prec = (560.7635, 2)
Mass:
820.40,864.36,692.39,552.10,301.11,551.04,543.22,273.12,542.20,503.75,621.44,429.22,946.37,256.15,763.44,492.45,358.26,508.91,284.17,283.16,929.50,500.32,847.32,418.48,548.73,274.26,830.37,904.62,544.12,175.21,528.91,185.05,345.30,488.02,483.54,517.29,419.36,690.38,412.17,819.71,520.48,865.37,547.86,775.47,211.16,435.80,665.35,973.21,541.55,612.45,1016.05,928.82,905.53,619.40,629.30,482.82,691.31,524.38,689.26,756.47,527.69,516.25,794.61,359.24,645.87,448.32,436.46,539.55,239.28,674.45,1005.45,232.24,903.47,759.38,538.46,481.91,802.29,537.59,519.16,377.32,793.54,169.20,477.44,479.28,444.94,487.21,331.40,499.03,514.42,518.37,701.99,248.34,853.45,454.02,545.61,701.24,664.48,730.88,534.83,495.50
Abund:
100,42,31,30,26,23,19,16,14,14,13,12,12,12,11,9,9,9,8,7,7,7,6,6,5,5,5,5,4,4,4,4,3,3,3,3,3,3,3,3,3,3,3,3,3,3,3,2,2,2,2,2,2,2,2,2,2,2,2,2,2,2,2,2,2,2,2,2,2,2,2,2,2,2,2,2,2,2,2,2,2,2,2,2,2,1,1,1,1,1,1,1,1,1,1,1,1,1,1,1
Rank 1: NWGAAEM[Oxidation]AVR
Chance of being right: 0.99
Could also be: none
Calculated monoisotopic mass: 1119.5131 Da | Matched intensity: 57% | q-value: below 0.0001 | Precursor neutral mass: 1119.512 Da | Residues whose order the peaks leave open: none
Assignments:
175.21 → y(1)
256.15 → y(2)-H2O
273.12 → a(2)
283.16 → b(2)-H2O
284.17 → b(2)-NH3
301.11 → b(2)
345.30 → y(3)
358.26 → b(3)
359.24 → b(3) 13C
412.17 → b(4)-NH3
429.22 → b(4)
492.45 → y(4)
500.32 → b(5)
503.75 → y(9)++
552.10 → precursor-H2O++
621.44 → y(5)
629.30 → b(6)
692.39 → y(6)
763.44 → y(7)
820.40 → y(8)
830.37 → b(8)-NH3
847.32 → b(8)
929.50 → b(9)-NH3
946.37 → b(9)

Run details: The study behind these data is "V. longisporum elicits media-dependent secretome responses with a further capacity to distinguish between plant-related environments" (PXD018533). Biological source: Verticillium longisporum. Sample conditions: strain: Vl43; material: culture supernatant (exoproteome); medium: simulated xylem medium; time: 4 days in test medium after 4 days pre-culture. The digest was prepared with trypsin. Instrument: LTQ Orbitrap Velos, CID. Expect fragment mass errors of up to 0.5 m/z.